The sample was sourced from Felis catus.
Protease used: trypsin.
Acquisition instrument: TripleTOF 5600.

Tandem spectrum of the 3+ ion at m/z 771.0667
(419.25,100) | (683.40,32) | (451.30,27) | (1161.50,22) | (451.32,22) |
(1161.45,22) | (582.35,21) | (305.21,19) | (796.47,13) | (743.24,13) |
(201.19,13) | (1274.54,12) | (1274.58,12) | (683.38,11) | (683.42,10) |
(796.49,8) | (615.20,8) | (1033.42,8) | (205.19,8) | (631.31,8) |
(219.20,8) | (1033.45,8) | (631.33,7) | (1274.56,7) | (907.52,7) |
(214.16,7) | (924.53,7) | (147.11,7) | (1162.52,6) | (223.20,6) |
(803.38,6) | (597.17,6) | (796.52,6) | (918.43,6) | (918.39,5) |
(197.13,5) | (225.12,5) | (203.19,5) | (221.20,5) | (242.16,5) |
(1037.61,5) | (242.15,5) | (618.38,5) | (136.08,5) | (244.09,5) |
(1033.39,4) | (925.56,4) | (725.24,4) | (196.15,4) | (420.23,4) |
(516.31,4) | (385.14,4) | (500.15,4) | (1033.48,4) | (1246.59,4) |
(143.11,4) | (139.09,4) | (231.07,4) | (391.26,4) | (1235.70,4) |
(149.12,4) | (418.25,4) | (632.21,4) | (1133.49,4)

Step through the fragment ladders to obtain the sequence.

Precursor record: m/z 771.0667 | charge 3+ | neutral mass 2310.178 Da.

Series: y; read from: C-terminus; start: water plus a proton (19.018):
y1 451.32: +432.30 = K(+304.21)
y2 582.35: +131.03 = M
y3 683.40: +101.05 = T
y4 796.49: +113.09 = L/I
y? 1037.61: +241.12 = a gap (residues unknown)
Remainder from the last y ion to MH+: 1273.58 = a gap (residues unknown)

b series from the N-terminal end, starting value H+ (1.007):
b1 419.25: +418.24 = N with the terminal +304.21
b2 516.31: +97.06 = P
b3 631.33: +115.02 = D
b5 803.38: +172.05 = a gap that could be D + G
b6 918.43: +115.05 = D
b7 1033.45: +115.02 = D
b8 1161.50: +128.05 = Q
b9 1274.58: +113.08 = L/I

These steps get as far as [+304.2054]-NPD[gap 172.05]DDQL[gap 241.12]LTMK[+304.2054], leaving the gaps open. I and L are not distinguished.

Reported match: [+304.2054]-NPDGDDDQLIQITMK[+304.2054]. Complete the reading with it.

172.05: GD, 172.048 by calculation
241.12: IQ, 241.143 by calculation
Calculated mass 2310.199 Da; observed 2310.178 Da.

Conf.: 0.99
Peak annotations: DQ internal (244.09), intact tag (305.21), a1+ (391.26), b1+ (419.25), y1+ (451.32), b2+ (516.31), y2+ (582.35), b3+ (631.33), y3+ (683.40), y4+ (796.49), b5+ (803.38), y5-NH3+ (907.52), b6+ (918.43), b7+ (1033.45), y6+ (1037.61), a8+ (1133.49), b8+ (1161.50), b9+ (1274.58)